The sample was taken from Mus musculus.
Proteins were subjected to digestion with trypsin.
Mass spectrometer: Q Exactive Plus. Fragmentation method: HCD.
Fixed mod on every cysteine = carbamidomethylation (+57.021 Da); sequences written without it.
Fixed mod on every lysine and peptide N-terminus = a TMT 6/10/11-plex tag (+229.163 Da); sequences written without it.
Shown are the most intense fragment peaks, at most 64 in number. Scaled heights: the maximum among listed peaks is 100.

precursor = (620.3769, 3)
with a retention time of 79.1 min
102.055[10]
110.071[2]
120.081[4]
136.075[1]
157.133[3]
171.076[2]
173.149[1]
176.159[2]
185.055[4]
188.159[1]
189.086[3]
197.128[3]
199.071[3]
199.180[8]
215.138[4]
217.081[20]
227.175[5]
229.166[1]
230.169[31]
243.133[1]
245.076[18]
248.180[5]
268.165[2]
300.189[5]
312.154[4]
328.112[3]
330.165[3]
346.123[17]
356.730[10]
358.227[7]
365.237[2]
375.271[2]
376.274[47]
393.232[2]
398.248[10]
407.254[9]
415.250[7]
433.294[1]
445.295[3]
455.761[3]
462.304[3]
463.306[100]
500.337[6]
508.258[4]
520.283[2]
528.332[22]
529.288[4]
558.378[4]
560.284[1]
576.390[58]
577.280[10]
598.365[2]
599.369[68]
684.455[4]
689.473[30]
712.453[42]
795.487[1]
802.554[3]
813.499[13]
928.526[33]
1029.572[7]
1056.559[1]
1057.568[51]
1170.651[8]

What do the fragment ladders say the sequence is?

Precursor m/z = 620.3769, charge = 3+, neutral mass = 1858.109 Da.

The y series goes from the C-terminus, and its starting value is water plus a proton (19.018):
y1 376.274: +357.256 = K(+229.16)
y2 463.306: +87.032 = S
y3 576.390: +113.084 = L/I
y4 689.473: +113.083 = L/I
y5 802.554: +113.081 = L/I
Delta mass, final y ion to intact peptide (MH+): 1056.56 = an unassigned stretch

b ladder from the N-terminus, baseline proton = 1.007:
b1 358.227: +357.220 = Q with the terminal +229.16
b2 415.250: +57.023 = G
b3 528.332: +113.082 = L/I
b4 599.369: +71.037 = A
b5 712.453: +113.084 = L/I
b6 813.499: +101.046 = T
b7 928.526: +115.027 = D
b8 1057.568: +129.042 = E
b9 1170.651: +113.083 = L/I

QGLAITDEILLSK is the matched peptide, and its calculated mass is 1858.118 Da. Caveat: nothing in these steps tells L from I.

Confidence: confident
Matched peaks: y(2) at 463.306, b(4) at 599.369, y(3) at 576.390, b(8) at 1057.568, y(1) at 376.274, b(5) at 712.453, b(7) at 928.526, whole tag at 230.169, y(4) at 689.473, b(3) at 528.332, internal-TD at 217.081, internal-DE at 245.076, internal-TDE at 346.123, b(6) at 813.499, E immonium at 102.055, b(9) at 1170.651, internal-IL-CO at 199.180, a(8) at 1029.572, b(2) at 415.250, b(1) at 358.227, a(3) at 500.337, internal-IL at 227.175, y(3)-H2O at 558.378, a(5) at 684.455, internal-ITD-H2O at 312.154, internal-IT at 215.138, internal-IT-H2O at 197.128, y(2)-H2O at 445.295, y(5) at 802.554, internal-ITD at 330.165, internal-TD-H2O at 199.071, internal-TD-CO at 189.086, internal-TDE-H2O at 328.112, b(6)-H2O at 795.487, internal-EI at 243.133